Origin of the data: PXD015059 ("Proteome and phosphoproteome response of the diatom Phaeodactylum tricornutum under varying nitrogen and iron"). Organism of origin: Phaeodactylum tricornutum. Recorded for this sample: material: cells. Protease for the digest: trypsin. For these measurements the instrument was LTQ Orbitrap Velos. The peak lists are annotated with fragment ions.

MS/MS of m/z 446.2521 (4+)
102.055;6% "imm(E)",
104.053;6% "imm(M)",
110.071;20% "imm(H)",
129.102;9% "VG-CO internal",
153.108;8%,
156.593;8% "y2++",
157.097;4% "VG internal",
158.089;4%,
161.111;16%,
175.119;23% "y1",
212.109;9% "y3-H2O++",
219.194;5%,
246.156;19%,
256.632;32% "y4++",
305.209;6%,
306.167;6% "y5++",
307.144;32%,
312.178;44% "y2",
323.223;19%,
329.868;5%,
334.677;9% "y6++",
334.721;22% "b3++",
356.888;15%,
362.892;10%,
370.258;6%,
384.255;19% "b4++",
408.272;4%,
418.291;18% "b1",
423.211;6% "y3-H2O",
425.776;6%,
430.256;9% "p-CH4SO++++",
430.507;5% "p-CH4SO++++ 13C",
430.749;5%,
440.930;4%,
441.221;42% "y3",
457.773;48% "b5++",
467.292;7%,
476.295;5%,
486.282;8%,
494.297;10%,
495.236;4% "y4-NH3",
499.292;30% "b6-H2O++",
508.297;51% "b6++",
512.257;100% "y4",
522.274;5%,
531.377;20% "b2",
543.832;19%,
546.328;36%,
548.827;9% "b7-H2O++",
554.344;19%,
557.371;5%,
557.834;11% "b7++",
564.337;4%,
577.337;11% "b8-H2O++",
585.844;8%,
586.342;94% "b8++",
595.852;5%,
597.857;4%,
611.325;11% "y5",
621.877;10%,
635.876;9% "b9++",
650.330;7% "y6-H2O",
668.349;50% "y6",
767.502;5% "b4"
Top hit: (itraq8)-LLHVM(ox)TVGVAEHR
Est. probability: 99%
Modifications: an iTRAQ 8-plex tag on the N-terminus and oxidation on M5 | Elemental formula: C71[13C]7H132N23[15N]O21S | Share of listed intensity explained: 71% | Backbone bonds with an ion: 12 of 12 | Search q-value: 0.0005 | From protein: Sulfhydryl oxidase (PHATRDRAFT_43224, B7FR17) | Position in protein: 596-608